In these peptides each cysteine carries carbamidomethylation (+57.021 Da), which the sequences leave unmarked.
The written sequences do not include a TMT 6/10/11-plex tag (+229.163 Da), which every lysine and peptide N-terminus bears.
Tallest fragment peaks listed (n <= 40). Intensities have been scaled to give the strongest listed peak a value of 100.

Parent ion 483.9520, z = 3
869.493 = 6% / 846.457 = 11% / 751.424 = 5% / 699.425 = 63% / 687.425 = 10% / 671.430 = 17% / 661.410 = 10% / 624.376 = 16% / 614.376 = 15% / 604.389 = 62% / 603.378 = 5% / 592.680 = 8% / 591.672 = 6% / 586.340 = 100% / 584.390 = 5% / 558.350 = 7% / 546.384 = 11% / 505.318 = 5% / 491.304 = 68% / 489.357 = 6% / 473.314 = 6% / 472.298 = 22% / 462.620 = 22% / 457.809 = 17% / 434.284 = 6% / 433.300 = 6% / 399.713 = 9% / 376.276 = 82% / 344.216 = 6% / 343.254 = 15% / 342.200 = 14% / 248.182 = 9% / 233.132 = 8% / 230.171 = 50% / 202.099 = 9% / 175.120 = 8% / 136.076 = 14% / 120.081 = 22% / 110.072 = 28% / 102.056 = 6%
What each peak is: y1 +K = 376.276, y2 +D = 491.304, y3 +L = 604.389, y4 +M[+15.9949] = 751.424, b1 +L = 343.254, b2 +E = 472.298, b3 +N = 586.340, b4 +L = 699.425, b5 +M[+15.9949] = 846.457, y4-CH4SO = 687.425, a3 = 558.350, a4 = 671.430, precursor-CH4SO³⁺ = 462.620, immonium E = 102.056, cleaved tag = 230.171
Sequence: LENLM[+15.9949]LDK (confidence 0.99)
PTMs: oxidation on M5
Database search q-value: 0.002
Neutral mass: 1448.834 Da
Residues whose order the peaks leave open: none

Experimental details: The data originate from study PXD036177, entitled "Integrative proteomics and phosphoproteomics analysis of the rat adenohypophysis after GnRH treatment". Biological source: Rattus norvegicus. The sample: material: adenohypophysis; multiplexed conditions: negative control and GnRH (gonadorelin) treated. The peptides result from digestion with trypsin. Instrument used: Q Exactive HF. Fragmentation used: HCD.